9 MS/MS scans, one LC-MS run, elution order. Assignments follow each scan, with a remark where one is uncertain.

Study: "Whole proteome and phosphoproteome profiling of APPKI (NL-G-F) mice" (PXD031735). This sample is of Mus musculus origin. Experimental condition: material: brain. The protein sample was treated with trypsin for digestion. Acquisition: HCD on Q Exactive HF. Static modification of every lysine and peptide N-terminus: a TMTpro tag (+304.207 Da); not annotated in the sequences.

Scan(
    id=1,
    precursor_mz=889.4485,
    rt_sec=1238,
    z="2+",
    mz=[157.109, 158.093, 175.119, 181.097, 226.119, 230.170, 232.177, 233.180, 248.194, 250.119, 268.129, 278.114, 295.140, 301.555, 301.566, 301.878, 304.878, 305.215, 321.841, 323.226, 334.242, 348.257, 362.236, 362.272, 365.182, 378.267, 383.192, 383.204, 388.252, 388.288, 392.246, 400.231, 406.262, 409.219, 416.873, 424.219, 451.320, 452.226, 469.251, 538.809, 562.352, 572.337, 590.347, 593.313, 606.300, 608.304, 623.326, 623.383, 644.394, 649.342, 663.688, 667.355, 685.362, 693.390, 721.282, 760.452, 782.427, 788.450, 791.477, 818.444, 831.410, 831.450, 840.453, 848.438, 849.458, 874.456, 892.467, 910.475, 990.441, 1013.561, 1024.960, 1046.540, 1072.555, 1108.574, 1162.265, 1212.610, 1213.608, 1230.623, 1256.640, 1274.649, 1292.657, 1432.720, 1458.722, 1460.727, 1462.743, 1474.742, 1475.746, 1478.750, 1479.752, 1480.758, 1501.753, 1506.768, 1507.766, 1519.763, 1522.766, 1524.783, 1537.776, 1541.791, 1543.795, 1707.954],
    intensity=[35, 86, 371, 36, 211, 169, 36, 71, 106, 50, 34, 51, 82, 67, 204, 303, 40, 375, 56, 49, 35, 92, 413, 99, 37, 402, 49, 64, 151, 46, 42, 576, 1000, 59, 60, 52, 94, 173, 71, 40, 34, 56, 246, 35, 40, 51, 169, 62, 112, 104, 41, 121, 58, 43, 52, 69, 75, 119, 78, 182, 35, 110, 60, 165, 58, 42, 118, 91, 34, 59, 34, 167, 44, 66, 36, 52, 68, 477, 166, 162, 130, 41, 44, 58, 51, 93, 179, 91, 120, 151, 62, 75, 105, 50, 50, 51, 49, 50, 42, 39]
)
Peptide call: TPSPTPQPTS[+79.9663]PQR, 65%
Labelled peaks: b1 406.262 | y3 400.231 | a1 378.267 | intact tag 305.215 | y1 175.119 | b3 590.347 | y12-H3PO4 1274.649 | y6-H3PO4 667.355 | b5 788.450 | y8-H3PO4 892.467 | y1-NH3 158.093 | y4-H3PO4 469.251 | a5 760.452 | y3-NH3 383.204 | prec-H3PO4++ 840.453 | b7 1013.561 | b3-H2O 572.337 | PTPQ internal 424.219 | PSPTPQ internal 608.304 | PSPT internal 383.192 | y1-H2O 157.109 | y8 990.441 | a3 562.352

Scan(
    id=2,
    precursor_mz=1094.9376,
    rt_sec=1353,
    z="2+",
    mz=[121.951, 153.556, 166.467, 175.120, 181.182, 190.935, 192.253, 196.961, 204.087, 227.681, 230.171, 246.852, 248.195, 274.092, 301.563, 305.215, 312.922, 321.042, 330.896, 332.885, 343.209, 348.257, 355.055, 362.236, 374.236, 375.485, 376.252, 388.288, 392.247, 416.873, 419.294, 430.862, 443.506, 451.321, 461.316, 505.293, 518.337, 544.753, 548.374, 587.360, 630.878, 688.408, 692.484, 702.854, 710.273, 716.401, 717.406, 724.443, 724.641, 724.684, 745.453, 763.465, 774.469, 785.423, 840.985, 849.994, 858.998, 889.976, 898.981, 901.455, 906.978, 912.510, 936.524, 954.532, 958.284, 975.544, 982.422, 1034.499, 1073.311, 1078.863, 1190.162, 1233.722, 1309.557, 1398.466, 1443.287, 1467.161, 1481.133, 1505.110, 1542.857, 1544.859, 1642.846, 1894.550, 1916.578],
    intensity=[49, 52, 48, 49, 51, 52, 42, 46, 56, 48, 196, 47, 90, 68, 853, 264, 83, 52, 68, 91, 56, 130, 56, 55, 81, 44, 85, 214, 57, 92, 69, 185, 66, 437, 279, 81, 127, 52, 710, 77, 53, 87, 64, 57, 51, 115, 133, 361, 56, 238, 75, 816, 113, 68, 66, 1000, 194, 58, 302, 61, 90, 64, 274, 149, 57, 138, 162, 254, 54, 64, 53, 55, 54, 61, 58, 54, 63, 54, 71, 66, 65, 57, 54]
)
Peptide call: none found

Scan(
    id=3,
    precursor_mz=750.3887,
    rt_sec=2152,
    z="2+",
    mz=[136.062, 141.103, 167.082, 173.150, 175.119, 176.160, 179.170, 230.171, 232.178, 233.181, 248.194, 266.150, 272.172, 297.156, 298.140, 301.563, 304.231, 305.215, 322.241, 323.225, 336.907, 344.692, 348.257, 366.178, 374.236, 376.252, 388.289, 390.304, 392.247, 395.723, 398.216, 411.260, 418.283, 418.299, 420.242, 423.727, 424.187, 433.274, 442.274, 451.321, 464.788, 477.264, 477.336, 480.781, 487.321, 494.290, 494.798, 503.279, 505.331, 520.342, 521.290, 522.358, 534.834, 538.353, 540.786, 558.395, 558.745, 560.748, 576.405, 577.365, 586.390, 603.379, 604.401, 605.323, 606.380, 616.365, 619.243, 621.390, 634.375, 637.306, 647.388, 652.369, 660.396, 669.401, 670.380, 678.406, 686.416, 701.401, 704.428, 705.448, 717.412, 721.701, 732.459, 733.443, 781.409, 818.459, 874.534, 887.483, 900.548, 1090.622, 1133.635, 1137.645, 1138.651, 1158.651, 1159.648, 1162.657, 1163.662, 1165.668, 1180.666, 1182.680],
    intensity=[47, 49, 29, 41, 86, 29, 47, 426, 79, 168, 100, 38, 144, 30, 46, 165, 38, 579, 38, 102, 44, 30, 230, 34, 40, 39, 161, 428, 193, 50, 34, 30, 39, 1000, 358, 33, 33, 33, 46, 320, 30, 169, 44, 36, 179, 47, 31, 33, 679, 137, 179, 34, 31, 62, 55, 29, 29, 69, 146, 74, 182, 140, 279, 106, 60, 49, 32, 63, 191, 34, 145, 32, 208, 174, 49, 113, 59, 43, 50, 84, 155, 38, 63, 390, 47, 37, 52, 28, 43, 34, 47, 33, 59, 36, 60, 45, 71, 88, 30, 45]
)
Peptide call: DTLM[+15.9949]T[+79.9663]SK, 70%; or DTLM[+15.9949]TS[+79.9663]K, 15%
The site of the modification is ambiguous.
Labelled peaks for the first candidate: intact tag 305.215 | b1 420.242 | y1 451.321 | a1 392.247 | b3 634.375 | b2 521.290 | b4-CH4SO 717.412 | y2-H2O 520.342 | y3-H3PO4 621.390 | y2 538.353 | a3 606.380 | b3-H2O 616.365 | b4 781.409 | prec-H3PO4++ 701.401 | b2-H2O 503.279

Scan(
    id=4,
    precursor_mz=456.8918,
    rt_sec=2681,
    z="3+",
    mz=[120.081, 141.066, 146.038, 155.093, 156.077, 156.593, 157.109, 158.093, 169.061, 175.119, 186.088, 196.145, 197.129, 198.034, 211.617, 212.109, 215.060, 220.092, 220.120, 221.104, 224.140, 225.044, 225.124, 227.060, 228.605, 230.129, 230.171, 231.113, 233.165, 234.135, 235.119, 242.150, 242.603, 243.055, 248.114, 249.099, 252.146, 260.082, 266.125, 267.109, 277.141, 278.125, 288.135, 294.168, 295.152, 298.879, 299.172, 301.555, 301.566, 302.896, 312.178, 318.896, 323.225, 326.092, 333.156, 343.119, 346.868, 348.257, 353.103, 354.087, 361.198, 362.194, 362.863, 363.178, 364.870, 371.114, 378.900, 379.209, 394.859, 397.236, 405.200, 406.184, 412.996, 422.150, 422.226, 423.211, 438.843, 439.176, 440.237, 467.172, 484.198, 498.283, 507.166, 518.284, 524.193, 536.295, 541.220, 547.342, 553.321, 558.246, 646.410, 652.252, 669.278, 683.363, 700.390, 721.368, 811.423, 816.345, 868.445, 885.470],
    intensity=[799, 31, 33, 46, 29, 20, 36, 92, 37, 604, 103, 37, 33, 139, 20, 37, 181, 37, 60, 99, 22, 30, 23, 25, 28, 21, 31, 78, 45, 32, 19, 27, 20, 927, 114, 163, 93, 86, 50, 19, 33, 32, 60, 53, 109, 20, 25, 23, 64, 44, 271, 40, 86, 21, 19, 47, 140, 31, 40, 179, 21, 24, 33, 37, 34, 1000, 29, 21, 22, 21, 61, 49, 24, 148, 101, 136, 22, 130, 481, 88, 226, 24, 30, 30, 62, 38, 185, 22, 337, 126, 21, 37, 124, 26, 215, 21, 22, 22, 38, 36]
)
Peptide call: no confident match

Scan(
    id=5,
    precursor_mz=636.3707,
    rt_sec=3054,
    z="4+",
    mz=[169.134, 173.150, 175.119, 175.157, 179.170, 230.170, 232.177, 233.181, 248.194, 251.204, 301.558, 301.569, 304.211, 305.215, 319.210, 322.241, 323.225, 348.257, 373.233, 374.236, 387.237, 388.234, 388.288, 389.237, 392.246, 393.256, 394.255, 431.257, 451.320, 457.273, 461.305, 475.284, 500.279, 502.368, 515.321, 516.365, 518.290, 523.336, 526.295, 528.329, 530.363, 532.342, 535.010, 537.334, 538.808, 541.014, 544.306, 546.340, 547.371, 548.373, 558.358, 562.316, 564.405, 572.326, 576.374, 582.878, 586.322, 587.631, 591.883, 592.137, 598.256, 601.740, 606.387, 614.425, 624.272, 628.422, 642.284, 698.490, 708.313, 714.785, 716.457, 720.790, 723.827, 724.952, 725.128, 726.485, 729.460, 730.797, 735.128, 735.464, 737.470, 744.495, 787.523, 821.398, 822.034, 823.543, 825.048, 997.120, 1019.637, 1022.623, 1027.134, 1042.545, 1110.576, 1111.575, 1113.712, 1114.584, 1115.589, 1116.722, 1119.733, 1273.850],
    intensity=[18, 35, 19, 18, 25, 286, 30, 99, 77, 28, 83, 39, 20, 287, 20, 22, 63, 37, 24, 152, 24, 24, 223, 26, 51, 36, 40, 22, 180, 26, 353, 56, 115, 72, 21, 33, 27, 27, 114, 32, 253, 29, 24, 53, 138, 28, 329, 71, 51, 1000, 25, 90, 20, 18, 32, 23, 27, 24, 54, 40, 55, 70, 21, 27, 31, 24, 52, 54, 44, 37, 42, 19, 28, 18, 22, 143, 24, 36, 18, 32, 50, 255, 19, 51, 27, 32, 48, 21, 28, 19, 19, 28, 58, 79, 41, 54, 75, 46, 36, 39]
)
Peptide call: ST[+79.9663]S[+79.9663]PKPKPVPK, 85%; or S[+79.9663]TS[+79.9663]PKPKPVPK, 15%
The site of the modification is ambiguous.
Labelled peaks for the first candidate: y2 548.373 | intact tag 305.215 | y4 744.495 | y2-H2O 530.363 | y1 451.320 | y4-H2O 726.485 | y8+++ 601.740 | b2-H3PO4 475.284 | b3-H3PO4 642.284 | b1 392.246 | y6 1273.850 | PKPVP internal 823.543 | b5-H3PO4++ 586.322

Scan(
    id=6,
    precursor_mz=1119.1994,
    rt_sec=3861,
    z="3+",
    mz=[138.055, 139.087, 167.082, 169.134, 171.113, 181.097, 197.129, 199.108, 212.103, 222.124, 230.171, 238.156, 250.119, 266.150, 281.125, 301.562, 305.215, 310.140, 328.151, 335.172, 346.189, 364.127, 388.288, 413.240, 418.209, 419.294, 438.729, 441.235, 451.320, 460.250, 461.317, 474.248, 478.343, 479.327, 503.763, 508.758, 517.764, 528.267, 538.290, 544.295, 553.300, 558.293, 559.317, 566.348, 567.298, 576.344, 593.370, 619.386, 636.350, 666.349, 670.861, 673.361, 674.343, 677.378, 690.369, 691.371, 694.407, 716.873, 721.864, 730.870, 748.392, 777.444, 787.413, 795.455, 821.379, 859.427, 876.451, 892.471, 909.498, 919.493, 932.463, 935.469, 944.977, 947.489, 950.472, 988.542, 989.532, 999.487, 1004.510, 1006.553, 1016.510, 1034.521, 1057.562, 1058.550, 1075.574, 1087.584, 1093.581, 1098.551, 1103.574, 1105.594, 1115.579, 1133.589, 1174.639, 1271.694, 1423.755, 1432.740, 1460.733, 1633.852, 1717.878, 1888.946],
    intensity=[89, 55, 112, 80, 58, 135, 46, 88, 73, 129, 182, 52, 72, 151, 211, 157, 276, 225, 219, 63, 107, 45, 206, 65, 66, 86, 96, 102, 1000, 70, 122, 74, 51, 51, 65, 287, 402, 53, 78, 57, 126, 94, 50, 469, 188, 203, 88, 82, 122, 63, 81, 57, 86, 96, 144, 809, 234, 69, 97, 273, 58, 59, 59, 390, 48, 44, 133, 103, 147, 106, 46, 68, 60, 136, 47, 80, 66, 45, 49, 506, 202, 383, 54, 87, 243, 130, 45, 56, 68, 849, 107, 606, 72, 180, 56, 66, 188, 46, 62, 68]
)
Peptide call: none found

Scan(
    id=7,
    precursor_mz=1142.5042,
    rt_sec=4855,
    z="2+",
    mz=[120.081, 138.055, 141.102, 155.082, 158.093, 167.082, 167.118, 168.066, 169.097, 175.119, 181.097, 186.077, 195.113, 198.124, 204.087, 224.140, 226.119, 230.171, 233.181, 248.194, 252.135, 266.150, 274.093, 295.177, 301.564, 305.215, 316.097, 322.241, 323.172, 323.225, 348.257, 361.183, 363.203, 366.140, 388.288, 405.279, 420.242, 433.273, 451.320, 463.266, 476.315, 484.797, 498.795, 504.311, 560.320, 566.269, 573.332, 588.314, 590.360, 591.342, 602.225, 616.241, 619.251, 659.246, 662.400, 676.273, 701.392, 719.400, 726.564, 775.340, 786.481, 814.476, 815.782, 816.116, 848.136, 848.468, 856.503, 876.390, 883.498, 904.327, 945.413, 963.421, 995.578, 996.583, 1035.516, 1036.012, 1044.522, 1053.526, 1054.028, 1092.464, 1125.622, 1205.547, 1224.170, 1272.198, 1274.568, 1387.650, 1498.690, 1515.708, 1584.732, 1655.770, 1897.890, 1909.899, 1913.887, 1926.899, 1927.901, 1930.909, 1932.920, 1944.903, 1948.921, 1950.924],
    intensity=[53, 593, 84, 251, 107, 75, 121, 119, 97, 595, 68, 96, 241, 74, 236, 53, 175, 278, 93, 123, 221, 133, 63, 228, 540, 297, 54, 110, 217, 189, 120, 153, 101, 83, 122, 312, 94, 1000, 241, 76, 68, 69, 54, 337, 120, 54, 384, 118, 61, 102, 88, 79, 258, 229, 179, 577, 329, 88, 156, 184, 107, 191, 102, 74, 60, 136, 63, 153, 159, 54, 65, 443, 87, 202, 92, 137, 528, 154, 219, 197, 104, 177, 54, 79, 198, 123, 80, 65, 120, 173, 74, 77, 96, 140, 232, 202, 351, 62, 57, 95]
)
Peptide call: no confident match

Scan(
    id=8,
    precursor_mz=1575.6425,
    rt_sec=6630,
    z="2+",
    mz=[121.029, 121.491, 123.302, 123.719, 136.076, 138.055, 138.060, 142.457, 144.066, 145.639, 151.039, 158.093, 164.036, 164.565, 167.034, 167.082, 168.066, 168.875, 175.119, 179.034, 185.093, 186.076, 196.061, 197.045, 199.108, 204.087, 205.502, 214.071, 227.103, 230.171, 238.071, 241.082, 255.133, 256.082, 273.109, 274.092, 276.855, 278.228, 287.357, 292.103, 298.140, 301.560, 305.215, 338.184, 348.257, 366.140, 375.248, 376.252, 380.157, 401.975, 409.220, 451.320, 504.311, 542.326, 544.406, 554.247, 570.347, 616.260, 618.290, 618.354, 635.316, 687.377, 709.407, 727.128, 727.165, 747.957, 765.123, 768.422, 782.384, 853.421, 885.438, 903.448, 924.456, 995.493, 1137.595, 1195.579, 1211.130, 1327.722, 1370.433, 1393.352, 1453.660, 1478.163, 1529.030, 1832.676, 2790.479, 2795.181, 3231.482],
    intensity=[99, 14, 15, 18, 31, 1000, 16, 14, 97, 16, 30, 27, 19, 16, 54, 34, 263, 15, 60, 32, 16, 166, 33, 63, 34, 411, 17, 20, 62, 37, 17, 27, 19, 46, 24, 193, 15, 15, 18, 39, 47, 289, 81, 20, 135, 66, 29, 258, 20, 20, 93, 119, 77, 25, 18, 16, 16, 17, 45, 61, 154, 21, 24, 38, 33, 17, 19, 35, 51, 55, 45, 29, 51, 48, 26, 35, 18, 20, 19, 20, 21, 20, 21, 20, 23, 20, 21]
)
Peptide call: AQNS[+79.9663]TDS[+79.9663]AAEEEEEAEAAAFPEAYR, 70%; or AQNST[+79.9663]DS[+79.9663]AAEEEEEAEAAAFPEAYR, 25%
The site of the modification is ambiguous.
Labelled peaks for the first candidate: b1 376.252 | y5 635.316 | a1 348.257 | y3 409.220 | intact tag 305.215 | b2 504.311 | b3 618.354 | y1 175.119 | y7 853.421 | y6 782.384 | y8 924.456 | y9 995.493 | PEA internal 298.140 | y5-NH3 618.290 | y11 1195.579 | imm Y 136.076 | b6-H3PO4 903.448 | y1-NH3 158.093 | y13 1453.660 | b4-H3PO4 687.377 | y2 338.184

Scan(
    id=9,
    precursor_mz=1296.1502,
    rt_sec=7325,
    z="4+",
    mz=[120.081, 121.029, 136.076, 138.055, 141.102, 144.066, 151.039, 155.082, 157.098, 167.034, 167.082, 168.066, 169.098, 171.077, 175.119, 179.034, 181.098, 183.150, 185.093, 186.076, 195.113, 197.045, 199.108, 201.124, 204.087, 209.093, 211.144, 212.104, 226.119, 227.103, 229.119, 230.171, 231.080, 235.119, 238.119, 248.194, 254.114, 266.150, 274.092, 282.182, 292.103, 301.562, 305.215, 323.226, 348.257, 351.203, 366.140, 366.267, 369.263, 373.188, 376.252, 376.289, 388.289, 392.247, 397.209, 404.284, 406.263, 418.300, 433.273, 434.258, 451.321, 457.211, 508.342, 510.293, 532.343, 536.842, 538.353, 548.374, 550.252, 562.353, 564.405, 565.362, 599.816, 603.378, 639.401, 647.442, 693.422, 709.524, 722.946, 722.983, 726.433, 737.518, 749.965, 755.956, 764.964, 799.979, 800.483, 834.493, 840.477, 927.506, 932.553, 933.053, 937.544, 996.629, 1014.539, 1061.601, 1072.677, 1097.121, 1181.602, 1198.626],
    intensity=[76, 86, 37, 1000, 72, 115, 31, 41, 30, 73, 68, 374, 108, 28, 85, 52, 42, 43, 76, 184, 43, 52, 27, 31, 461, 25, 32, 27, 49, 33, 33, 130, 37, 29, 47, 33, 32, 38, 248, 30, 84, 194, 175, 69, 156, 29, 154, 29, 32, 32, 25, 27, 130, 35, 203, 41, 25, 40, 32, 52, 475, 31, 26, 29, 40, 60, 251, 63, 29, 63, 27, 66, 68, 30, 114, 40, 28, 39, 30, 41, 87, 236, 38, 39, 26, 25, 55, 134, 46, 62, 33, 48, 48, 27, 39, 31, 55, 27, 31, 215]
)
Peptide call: unassigned